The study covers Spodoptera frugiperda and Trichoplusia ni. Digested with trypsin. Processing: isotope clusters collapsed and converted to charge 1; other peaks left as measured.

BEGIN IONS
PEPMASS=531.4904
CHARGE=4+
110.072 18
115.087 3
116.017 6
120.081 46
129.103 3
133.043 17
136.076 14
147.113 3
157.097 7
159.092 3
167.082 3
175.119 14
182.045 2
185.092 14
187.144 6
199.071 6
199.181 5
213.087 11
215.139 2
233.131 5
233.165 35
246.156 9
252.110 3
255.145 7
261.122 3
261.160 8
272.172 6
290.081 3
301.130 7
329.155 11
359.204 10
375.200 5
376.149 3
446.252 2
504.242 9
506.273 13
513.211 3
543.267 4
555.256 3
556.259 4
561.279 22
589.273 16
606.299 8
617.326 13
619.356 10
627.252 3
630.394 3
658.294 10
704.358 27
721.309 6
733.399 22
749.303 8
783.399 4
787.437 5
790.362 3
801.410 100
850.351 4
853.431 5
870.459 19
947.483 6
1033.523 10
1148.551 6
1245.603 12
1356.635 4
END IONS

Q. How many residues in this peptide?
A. Its length is 17 residues.

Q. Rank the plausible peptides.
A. DGRPYC(cam)EPDYHNLFSPR, 0.99

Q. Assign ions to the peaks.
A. 175.119 -> y1 | 272.172 -> y2 | 359.204 -> y3 | 506.273 -> y4 | 619.356 -> y5 | 733.399 -> y6 | 870.459 -> y7 | 1033.523 -> y8 | 1148.551 -> y9 | 1245.603 -> y10 | 329.155 -> b3 | 589.273 -> b5 | 749.303 -> b6 | 627.252 -> b10 2+ | 255.145 -> y2-NH3 | 853.431 -> y7-NH3 | 1356.635 -> y11-H2O | 561.279 -> a5 | 721.309 -> a6 | 375.200 -> NLF internal | 376.149 -> PDY internal | 513.211 -> PDYH internal | 110.072 -> imm. H | 120.081 -> imm. F | 133.043 -> imm. C(cam) | 136.076 -> imm. Y